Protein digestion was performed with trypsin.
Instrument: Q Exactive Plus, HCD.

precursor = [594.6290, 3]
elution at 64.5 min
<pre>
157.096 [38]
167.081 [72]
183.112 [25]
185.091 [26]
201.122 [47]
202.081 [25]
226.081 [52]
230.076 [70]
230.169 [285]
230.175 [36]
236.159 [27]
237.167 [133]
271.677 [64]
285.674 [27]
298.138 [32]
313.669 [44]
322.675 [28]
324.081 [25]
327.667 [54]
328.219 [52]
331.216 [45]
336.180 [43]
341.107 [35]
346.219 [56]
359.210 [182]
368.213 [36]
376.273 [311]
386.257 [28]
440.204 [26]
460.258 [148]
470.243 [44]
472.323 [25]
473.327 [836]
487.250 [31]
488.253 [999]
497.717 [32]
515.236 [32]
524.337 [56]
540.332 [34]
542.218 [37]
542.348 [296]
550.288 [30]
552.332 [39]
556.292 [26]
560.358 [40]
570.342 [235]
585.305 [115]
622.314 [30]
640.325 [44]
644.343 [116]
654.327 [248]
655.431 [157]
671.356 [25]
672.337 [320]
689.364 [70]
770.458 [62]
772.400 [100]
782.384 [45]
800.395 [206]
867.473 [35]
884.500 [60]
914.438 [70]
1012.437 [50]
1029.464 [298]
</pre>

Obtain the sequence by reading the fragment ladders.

The precursor's neutral mass is 1780.865 Da, given m/z 594.6290 and charge 3+.

The y-ion series, read from the C-terminus, with a start of 19.018 (water plus a proton):
y1 376.273: +357.255 = K(+229.16)
y2 473.327: +97.054 = P
y3 640.325: +166.998 = S(+79.97)
From the end of the y ladder to the whole peptide (MH+): 1141.55 = an unassigned stretch

Stepping through the b ions from the N-terminus, beginning from a proton (1.007):
b1 359.210: +358.203 = E with the terminal +229.16
b2 488.253: +129.043 = E
b3 585.305: +97.052 = P
b4 672.337: +87.032 = S
b5 800.395: +128.058 = Q
b6 914.438: +114.043 = N
b7 1029.464: +115.026 = D

Given the precursor mass, the b ion at 1029.464 and the y ion at 640.325 break bonds that are 113.09 apart: L/I

Peptide match (+229.16)-EEPSQNDIS(+79.97)PK(+229.16); calc. mass 1780.865 Da. The masses do not tell L from I, so that choice is not read from the ladders.

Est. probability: 0.99
Interpreted peaks: 157.096 = int(PS-CO) | 167.081 = int(PS-H2O) | 185.091 = int(PS) | 202.081 = int(ND-CO) | 230.076 = int(ND) | 230.169 = whole tag | 237.167 = y2++ | 271.677 = y3-H3PO4++ | 328.219 = y4-H3PO4++ | 331.216 = a1 | 359.210 = b1 | 376.273 = y1 | 460.258 = a2 | 470.243 = b2-H2O | 473.327 = y2 | 488.253 = b2 | 542.218 = int(PSQND) | 542.348 = y3-H3PO4 | 585.305 = b3 | 622.314 = y3-H2O | 640.325 = y3 | 644.343 = a4 | 654.327 = b4-H2O | 655.431 = y4-H3PO4 | 672.337 = b4 | 770.458 = y5-H3PO4 | 772.400 = a5 | 782.384 = b5-H2O | 800.395 = b5 | 884.500 = y6-H3PO4 | 914.438 = b6 | 1012.437 = b7-NH3 | 1029.464 = b7